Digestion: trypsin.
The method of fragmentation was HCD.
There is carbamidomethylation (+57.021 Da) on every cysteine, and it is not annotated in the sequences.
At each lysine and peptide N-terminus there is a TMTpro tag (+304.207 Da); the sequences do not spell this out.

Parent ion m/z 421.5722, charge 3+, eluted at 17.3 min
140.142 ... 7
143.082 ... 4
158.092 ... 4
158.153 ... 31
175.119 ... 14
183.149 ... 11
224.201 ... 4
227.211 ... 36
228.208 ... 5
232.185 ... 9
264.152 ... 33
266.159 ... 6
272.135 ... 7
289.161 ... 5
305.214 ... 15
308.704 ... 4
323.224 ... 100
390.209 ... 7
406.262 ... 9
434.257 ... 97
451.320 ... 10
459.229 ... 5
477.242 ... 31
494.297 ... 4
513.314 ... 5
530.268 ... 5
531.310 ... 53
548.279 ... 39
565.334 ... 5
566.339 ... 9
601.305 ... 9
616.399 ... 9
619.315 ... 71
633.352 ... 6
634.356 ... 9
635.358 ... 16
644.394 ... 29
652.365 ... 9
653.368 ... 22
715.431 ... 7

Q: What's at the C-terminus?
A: R (arginine).

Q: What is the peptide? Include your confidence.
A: {"EPIAASTNR": "99%"}

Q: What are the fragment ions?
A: 175.119 [y1] | 289.161 [y2] | 390.209 [y3] | 477.242 [y4] | 548.279 [y5] | 619.315 [y6] | 434.257 [b1] | 531.310 [b2] | 644.394 [b3] | 715.431 [b4] | 158.092 [y1-NH3] | 272.135 [y2-NH3] | 459.229 [y4-H2O] | 530.268 [y5-H2O] | 601.305 [y6-H2O] | 406.262 [a1] | 616.399 [a3] | 143.082 [internal AA] | 305.214 [tag ion]